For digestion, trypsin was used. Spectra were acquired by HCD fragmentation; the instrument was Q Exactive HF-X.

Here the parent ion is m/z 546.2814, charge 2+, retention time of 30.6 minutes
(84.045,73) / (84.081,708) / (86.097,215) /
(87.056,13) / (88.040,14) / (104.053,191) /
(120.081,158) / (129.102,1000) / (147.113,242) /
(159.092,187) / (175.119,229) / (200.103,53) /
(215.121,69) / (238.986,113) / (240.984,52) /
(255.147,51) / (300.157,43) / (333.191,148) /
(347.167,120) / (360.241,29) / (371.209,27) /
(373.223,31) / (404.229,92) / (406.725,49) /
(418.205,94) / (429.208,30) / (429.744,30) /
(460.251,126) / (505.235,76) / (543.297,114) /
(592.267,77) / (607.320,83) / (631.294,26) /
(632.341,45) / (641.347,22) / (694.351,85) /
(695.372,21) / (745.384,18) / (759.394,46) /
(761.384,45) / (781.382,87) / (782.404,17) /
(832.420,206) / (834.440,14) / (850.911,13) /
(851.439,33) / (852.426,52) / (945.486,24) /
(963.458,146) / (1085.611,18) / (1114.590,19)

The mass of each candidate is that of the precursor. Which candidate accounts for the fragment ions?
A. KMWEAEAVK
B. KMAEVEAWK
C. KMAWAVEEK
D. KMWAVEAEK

Final answer: B, KMAEVEAWK. Compare the matched b and y ions: 3 for A, 7 for B, 4 for C and 4 for D.

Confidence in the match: very high
Explained peaks: y_1 at 147.113, y_2 at 333.191, y_3 at 404.229, y_5 at 632.341, y_6 at 761.384, y_7 at 832.420, y_8 at 963.458, y_1-H2O at 129.102, internal AEV at 300.157, imm(E-H2O) at 84.045, imm(K-NH3) at 84.081, imm(M) at 104.053, imm(W) at 159.092
Likely interfering peptide: EFRKPEASSFSTPR, charge 3, m/z 546.95; its peaks: y_1 at 175.119, y_4 at 460.251, y_5 at 607.320, y_6 at 694.351, y_7 at 781.382, y_8 at 852.426